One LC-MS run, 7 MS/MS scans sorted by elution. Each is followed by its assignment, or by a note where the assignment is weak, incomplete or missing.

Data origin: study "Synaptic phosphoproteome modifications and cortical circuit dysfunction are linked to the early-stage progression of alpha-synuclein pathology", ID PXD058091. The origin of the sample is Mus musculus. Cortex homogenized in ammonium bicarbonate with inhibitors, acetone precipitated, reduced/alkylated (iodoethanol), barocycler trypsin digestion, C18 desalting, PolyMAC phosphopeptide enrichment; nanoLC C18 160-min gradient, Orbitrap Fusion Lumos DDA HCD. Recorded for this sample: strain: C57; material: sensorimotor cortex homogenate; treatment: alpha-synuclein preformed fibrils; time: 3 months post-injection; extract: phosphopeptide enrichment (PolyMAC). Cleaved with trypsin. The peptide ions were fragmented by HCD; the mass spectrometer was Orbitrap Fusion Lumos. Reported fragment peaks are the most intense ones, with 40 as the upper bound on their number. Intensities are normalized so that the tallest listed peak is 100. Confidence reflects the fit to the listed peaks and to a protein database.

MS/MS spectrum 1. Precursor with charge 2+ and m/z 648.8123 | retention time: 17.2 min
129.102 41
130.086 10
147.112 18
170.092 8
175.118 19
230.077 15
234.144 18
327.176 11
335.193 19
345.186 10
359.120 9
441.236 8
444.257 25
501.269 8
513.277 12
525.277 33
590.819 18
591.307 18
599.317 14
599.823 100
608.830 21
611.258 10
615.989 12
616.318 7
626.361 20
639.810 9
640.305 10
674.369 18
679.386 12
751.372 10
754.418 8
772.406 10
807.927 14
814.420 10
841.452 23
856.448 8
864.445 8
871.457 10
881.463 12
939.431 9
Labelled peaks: 129.102 -> y1-H2O | 130.086 -> y1-NH3 | 147.112 -> y1 | 234.144 -> y2 | 327.176 -> b3-H2O | 335.193 -> y3 | 345.186 -> b3 | 441.236 -> PELT internal | 525.277 -> b5-H3PO4 | 599.823 -> precursor-H3PO4^2 | 639.810 -> precursor-H2O^2 | 640.305 -> precursor-NH3^2 | 674.369 -> y6 | 751.372 -> b7-H3PO4 | 864.445 -> b8-H3PO4
Top candidate: RSTPT(ph)PELTSK 90% / RST(ph)PTPELTSK 5%
The doubt is over which residue is modified.
Chemical formula: C51H90N15O22P | Calculated mass: 1295.6122 Da | Precursor error: -1.7 ppm | Bond coverage: 5 of 10

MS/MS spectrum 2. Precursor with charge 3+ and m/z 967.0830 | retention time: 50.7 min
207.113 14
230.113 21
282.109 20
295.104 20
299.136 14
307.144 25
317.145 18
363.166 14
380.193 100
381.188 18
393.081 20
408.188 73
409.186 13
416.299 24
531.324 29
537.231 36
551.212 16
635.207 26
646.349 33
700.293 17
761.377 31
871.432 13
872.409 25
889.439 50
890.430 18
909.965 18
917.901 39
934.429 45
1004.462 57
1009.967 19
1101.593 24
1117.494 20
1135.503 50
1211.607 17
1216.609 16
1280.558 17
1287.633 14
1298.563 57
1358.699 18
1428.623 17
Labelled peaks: 934.429 -> precursor-H3PO4^3 | 1009.967 -> y18^2 | 1101.593 -> y9 | 1216.609 -> y10 | 1358.699 -> y12
Top candidate: SAS(ph)PDDDLGSSNWEAADLGNEERKQK 30% / S(ph)ASPDDDLGSSNWEAADLGNEERKQK 25% / something else 45%
The doubt is over which residue is modified.

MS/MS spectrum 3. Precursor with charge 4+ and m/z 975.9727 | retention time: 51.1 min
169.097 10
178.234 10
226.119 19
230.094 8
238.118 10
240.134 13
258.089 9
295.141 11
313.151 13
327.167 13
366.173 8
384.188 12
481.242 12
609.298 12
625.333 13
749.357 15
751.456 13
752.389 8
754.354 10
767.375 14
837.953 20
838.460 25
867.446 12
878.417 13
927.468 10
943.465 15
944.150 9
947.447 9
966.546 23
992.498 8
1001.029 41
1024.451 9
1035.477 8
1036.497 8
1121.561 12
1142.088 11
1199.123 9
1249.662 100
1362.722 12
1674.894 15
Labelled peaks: 169.097 -> PA internal | 226.119 -> PQ internal | 230.094 -> PC(cam)-CO internal | 240.134 -> PAA internal | 258.089 -> PC(cam) internal | 295.141 -> PSQ-H2O internal | 313.151 -> PSQ internal | 327.167 -> PAAS internal | 384.188 -> QGTP internal | 481.242 -> b6-H3PO4 | 609.298 -> b7-H3PO4 | 625.333 -> y11^2 | 751.456 -> y6 | 767.375 -> b9-H3PO4 | 837.953 -> y15^2 | 838.460 -> y15^2 13C | 966.546 -> y8 | 992.498 -> y19-NH3^2 | 1001.029 -> y19^2 | 1024.451 -> b11-H3PO4 | 1142.088 -> y22^2 | 1249.662 -> y11 | 1674.894 -> y15
Top candidate: GS(ph)PGSIQGTPC(cam)PGTQLGPQPAASPSQLPADQSPHTLRK 55% / GSPGS(ph)IQGTPC(cam)PGTQLGPQPAASPSQLPADQSPHTLRK 25% / GSPGSIQGT(ph)PC(cam)PGTQLGPQPAASPSQLPADQSPHTLRK 5%
The doubt is over which residue is modified.

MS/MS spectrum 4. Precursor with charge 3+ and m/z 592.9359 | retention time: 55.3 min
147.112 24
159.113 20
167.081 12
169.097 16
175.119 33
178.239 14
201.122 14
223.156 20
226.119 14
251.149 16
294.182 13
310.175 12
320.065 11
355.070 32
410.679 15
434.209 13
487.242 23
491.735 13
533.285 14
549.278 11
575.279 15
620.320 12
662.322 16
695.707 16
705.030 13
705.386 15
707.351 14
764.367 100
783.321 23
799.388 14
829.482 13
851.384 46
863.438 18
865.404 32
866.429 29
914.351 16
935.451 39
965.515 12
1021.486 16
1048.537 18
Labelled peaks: 175.119 -> y1 | 434.209 -> y3 | 487.242 -> b4-H3PO4 | 533.285 -> y4 | 620.320 -> y5 | 707.351 -> y6 | 764.367 -> y7 | 783.321 -> b6 | 863.438 -> y8 | 914.351 -> b7
Top candidate: NRS(ph)FPTMVGSSVQMR 95%
Chemical formula: C70H118N23O25PS2 | Calculated mass: 1775.7848 Da | Precursor error: +0.6 ppm | Bond coverage: 8 of 14

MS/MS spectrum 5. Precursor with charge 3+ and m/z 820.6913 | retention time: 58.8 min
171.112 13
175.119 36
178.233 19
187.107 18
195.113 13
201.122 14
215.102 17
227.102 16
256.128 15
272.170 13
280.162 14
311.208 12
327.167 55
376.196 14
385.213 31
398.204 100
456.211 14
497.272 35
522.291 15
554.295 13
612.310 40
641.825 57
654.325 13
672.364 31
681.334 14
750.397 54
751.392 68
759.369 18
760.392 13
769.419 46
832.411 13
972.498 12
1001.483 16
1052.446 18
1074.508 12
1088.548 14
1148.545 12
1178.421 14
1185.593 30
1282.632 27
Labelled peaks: 175.119 -> y1 | 612.310 -> y6 | 641.825 -> y12^2 | 759.369 -> y7 | 1088.548 -> y10 | 1178.421 -> b12 | 1185.593 -> y11 | 1282.632 -> y12
Top candidate: ARSTGS(ph)AS(ph)TAGAPPSELFPGPGER 15% / ARS(ph)TGSAS(ph)TAGAPPSELFPGPGER 10% / ARS(ph)TGS(ph)ASTAGAPPSELFPGPGER 10% / ARSTGS(ph)AST(ph)AGAPPSELFPGPGER 10% / something else 55%
The doubt is over which residue is modified.

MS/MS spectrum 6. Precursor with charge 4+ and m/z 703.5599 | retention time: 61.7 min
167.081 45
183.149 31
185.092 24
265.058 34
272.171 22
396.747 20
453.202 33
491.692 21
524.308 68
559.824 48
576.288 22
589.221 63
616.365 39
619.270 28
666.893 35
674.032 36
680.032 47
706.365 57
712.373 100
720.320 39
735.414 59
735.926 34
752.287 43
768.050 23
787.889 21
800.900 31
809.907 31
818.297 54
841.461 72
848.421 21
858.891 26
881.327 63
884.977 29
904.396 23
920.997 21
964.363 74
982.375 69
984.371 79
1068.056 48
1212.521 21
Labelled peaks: 491.692 -> b8^2 | 589.221 -> b5 | 752.287 -> b6 | 809.907 -> y15-H3PO4^2 | 858.891 -> y15^2 | 881.327 -> b7 | 964.363 -> b8-H2O | 982.375 -> b8
Top candidate: SRDDDYETIAMS(ph)TMHTDVSKTSLK 25% / SRDDDYETIAMSTMHTDVS(ph)KTSLK 10% / SRDDDYETIAMSTMHTDVSKTS(ph)LK 10% / SRDDDYETIAMST(ph)MHTDVSKTSLK 5% / something else 50%
The doubt is over which residue is modified.

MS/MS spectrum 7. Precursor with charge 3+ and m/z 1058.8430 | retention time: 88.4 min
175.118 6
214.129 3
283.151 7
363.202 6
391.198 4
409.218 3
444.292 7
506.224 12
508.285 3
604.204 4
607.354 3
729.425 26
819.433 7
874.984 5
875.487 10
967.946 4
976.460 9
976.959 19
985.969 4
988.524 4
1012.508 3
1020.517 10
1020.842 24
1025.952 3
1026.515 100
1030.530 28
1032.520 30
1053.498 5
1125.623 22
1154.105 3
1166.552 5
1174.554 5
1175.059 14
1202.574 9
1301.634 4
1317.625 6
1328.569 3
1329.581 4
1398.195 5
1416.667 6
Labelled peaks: 175.118 -> y1 | 214.129 -> b2 | 283.151 -> b3-H3PO4 | 444.292 -> y4 | 729.425 -> y7 | 874.984 -> y17^2 | 875.487 -> y17^2 13C | 976.460 -> b18-H3PO4^2 | 976.959 -> b18-H3PO4^2 13C | 1125.623 -> y11 | 1174.554 -> b22-H3PO4^2 | 1175.059 -> b22-H3PO4^2 13C | 1328.569 -> b12-H3PO4 | 1329.581 -> b12-H3PO4 13C
Top candidate: RGS(ph)MNNEMLSPEVGPVRDPLADGVEVLGR 65% / RGSMNNEMLS(ph)PEVGPVRDPLADGVEVLGR 25%
The doubt is over which residue is modified.